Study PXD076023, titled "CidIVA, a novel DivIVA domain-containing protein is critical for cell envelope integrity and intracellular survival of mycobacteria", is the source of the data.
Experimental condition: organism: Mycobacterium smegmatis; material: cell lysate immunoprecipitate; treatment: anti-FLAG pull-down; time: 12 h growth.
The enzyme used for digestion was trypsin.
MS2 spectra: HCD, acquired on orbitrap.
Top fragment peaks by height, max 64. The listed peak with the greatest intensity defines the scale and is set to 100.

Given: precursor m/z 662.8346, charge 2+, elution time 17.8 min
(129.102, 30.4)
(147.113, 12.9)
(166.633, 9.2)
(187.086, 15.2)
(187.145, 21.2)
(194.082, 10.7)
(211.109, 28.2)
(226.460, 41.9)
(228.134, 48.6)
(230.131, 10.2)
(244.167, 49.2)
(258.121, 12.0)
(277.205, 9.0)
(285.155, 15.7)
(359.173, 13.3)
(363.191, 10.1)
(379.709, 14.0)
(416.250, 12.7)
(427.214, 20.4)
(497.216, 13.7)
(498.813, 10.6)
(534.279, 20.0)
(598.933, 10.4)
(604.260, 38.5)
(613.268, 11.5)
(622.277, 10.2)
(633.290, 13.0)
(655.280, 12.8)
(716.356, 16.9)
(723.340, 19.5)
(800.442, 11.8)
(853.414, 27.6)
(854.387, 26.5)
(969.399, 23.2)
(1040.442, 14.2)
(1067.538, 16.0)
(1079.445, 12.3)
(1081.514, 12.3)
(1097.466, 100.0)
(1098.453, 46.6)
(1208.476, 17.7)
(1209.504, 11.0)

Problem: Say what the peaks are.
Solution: y1-18 = 129.102, y1 = 147.113, a2 = 230.131, y2 = 244.167, b2 = 258.121, b3 = 359.173, y4 = 416.250, y8(2+) = 427.214, b9-17(2+) = 497.216, y10(2+) = 534.279, y7 = 716.356, y8 = 853.414, y10 = 1067.538, b10 = 1081.514

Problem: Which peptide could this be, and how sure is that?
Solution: AWTIHQGDTAPK - secure